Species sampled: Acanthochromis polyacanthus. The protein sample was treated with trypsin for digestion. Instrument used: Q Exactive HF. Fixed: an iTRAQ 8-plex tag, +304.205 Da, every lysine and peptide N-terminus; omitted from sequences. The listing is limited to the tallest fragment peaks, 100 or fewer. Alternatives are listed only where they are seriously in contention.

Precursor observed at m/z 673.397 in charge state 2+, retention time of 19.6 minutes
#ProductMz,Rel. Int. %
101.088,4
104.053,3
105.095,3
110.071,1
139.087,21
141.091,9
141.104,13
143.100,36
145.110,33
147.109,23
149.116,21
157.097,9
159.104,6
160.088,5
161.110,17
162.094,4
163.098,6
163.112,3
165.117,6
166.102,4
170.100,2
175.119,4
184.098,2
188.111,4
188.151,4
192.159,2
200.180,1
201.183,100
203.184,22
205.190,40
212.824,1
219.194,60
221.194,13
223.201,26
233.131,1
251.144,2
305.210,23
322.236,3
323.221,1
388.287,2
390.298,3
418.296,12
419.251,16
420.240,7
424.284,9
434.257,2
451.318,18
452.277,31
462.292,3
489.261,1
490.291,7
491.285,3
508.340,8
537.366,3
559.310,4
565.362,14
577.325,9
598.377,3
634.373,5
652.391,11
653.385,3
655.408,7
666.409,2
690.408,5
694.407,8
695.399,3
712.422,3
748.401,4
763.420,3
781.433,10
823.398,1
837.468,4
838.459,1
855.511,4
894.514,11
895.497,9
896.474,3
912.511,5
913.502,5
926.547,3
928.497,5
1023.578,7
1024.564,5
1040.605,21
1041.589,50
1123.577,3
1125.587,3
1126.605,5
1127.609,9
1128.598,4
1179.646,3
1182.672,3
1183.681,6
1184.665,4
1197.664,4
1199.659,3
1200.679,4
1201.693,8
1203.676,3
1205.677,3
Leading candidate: FLESGGK
Estimated probability: 99%
Modified residues: only the fixed ones; Bond coverage: 6 of 6; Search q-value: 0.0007
Fragment matches:
mz,ion
305.21,cleaved tag
424.28,a1
451.32,y1
452.28,b1
508.34,y2
537.37,a2
565.36,b2
634.37,y4-H2O
652.39,y4
666.41,a3
694.41,b3
763.42,b4-H2O
781.43,b4
838.46,b5
894.51,y6